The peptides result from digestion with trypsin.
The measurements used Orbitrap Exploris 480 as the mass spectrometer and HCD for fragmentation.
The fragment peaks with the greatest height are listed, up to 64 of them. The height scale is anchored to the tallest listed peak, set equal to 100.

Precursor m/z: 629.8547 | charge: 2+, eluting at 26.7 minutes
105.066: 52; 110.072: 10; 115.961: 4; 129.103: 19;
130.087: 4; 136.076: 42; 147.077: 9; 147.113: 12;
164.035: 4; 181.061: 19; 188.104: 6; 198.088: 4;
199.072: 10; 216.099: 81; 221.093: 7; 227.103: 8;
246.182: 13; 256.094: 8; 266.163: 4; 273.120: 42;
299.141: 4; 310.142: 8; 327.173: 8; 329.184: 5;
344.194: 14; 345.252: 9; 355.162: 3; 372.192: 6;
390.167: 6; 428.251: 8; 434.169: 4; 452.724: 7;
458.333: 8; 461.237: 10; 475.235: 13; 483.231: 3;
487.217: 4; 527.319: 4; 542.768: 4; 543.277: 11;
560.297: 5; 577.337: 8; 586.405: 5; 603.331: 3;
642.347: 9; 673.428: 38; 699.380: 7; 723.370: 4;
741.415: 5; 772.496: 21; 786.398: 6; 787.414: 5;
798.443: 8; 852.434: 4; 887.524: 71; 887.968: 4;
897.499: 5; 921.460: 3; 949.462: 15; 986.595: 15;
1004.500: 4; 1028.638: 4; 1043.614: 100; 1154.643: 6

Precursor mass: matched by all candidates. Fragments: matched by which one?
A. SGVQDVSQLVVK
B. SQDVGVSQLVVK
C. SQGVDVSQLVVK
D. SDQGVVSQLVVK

C, peptide SQGVDVSQLVVK.

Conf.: confident, 99%
Annotated peaks: y1-H2O (129.103), y1-NH3 (130.087), y1 (147.113), a2 (188.104), b2-H2O (198.088), b2-NH3 (199.072), b2 (216.099), y2 (246.182), b3-NH3 (256.094), b3 (273.120), internal SQL (329.184), a4 (344.194), y3 (345.252), b4-NH3 (355.162), b4 (372.192), internal VSQL (428.251), y4 (458.333), b5 (487.217), y11-H2O^2 (577.337), y6 (673.428), y7 (772.496), y8 (887.524), y9 (986.595), y10 (1043.614), y11-NH3 (1154.643)